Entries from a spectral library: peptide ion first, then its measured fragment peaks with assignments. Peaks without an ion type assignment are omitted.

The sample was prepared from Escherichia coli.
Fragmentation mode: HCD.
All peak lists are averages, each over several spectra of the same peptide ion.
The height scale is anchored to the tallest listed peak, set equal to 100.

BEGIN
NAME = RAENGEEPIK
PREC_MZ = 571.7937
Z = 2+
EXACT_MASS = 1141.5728
996.475 <20> b9, 968.480 <27> a9, 883.390 <4> b8, 786.337 <100> b7, 769.311 <7> b7-NH3, 758.343 <22> a7
657.295 <34> b6, 640.268 <4> b6-NH3, 629.301 <7> a6, 563.282 <10> prec-NH3^2, 562.789 <3> prec-H2O^2, 528.253 <7> b5
486.292 <5> y4, 471.231 <4> b4, 468.282 <7> y4-H2O, 442.199 <2> b8^2, 393.672 <5> b7^2, 384.667 <3> b7-H2O^2
357.250 <34> y3, 357.188 <6> b3, 329.151 <5> b6^2, 320.638 <3> b6-NH3^2, 260.197 <7> y2, 228.146 <2> b2
227.103 <3> int EP, 211.144 <10> int PI, 183.150 <20> int PI-CO, 147.113 <62> y1, 130.087 <34> y1-NH3, 129.103 <37> y1-H2O
112.087 <3> R-NH3 immonium, 102.055 <18> E immonium, 86.097 <10> L/I immonium, 84.081 <34> K-NH3 immonium, 84.045 <6> E-H2O immonium
END
How sure: 99%

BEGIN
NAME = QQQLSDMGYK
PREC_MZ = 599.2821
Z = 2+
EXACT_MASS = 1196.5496
924.415 <16> y8-NH3, 870.375 <18> b8-H2O, 813.379 <29> y7, 700.297 <58> y6, 682.316 <36> b6-H2O, 613.266 <21> y5
498.238 <65> y4, 391.128 <20> int SDMG, 368.157 <35> b3-NH3, 310.176 <41> y2, 304.097 <12> int DMG, 257.125 <24> b2
240.098 <81> b2-NH3, 239.114 <45> b2-H2O, 147.113 <100> y1, 136.076 <96> Y immonium, 130.087 <59> y1-NH3, 129.102 <88> y1-H2O
104.053 <17> M immonium, 101.071 <56> a1
END
How sure: 99%